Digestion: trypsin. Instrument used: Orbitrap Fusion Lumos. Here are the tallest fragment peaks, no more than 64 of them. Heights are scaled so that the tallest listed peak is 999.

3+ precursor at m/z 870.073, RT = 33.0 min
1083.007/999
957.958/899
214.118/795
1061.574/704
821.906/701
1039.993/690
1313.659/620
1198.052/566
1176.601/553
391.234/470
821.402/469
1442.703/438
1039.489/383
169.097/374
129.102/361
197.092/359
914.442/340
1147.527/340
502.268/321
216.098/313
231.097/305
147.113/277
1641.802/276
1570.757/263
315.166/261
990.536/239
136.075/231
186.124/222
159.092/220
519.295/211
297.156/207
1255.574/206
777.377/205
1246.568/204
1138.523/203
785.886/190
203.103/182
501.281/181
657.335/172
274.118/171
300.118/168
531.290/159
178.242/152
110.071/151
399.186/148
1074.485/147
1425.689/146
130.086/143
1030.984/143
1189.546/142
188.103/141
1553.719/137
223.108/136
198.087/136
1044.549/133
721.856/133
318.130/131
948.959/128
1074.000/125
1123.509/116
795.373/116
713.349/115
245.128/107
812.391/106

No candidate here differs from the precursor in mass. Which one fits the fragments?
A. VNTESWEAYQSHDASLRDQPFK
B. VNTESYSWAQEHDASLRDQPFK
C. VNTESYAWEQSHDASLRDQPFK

B - VNTESYSWAQEHDASLRDQPFK.

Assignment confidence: firm
Peak annotations:
110.071,Imm-H
129.102,y1-18
130.086,y1-17
136.075,Imm-Y
147.113,y1
159.092,Imm-W
186.124,a2
188.103,NT-28 internal
197.092,b2-17
198.087,NT-18 internal
203.103,TE-28 internal
214.118,b2
216.098,NT internal
231.097,TE internal
245.128,PF internal
274.118,SW internal
297.156,b3-18
300.118,TES-18 internal
315.166,b3
318.130,TES internal
391.234,y3
501.281,y4-18
502.268,y4-17
519.295,y4
531.290,y9^2+
657.335,y11^2+
721.856,y12^2+
777.377,y13-17^2+
785.886,y13^2+
812.391,y14-18^2+
821.402,y14^2+
821.906,y14^2+ M+1
914.442,y15^2+
948.959,y16-18^2+
957.958,y16^2+
990.536,y8
1030.984,y17-17^2+
1039.489,y17^2+
1039.993,y17^2+ M+1
1044.549,y9-17
1061.574,y9
1074.000,y18-18^2+
1074.485,y18-17^2+
1083.007,y18^2+
1138.523,y19-18^2+
1147.527,y19^2+
1176.601,y10
1189.546,y20-17^2+
1198.052,y20^2+
1246.568,y21-17^2+
1313.659,y11
1442.703,y12
1570.757,y13
1641.802,y14